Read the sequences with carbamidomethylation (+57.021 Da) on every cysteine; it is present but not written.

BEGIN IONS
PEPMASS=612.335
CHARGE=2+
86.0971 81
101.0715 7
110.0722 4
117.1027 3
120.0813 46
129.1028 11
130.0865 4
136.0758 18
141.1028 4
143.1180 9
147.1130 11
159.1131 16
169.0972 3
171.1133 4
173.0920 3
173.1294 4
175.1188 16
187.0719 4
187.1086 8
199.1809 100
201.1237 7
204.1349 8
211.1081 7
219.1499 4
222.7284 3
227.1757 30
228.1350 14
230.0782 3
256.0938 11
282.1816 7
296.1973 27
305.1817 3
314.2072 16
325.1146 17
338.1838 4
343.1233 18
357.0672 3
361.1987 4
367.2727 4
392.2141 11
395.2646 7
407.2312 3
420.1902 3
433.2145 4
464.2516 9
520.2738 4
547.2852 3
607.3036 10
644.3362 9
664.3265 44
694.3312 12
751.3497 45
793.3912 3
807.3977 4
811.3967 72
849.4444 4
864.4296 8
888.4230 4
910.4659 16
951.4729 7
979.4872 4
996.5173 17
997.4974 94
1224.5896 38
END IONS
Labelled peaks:
a2	199.1809
y10	997.4974
Imm-L/I	86.0971
y8	811.3967
Imm-F	120.0813
y7	664.3265
b2	227.1757
b3-H2O	296.1973
b3	314.2072
y9	910.4659
y4	392.2141
y1-H2O	129.1028
y1	147.1130
y6	607.3036
y2-NH3	187.1086
y2	204.1349
internal IS	201.1237
b4-H2O	395.2646
Imm-Q	101.0715
y10-H2O	979.4872
internal IS-CO	173.1294
y5	520.2738
y1-NH3	130.0865
y3	305.1817
y11-NH3²⁺	547.2852
internal FGSQ	420.1902
y8-H2O	793.3912
Peptide: LISVFGSQSTGK
Confidence: 99%
Modifications: none | Molecular formula: C54H90N14O18 | Matched intensity: 65% | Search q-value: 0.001 | Source protein: GB1/RHD3-type G domain-containing protein (SEY1, A0A8S8ZF01) | Taxon: Sordaria macrospora | Observed mass: 1222.655 Da | Residues whose order the peaks leave open: none

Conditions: The sample was obtained from Sordaria macrospora. The sample: material: mycelium; medium: biomalt maize medium (BMM), liquid; time: 3 days growth; extract: anti-TagRFP-T pulldown, in-gel tryptic digest. Digestion enzyme: trypsin. Measured on Q Exactive HF. Fragments with a clear isotope pattern were recalculated as singly charged ions.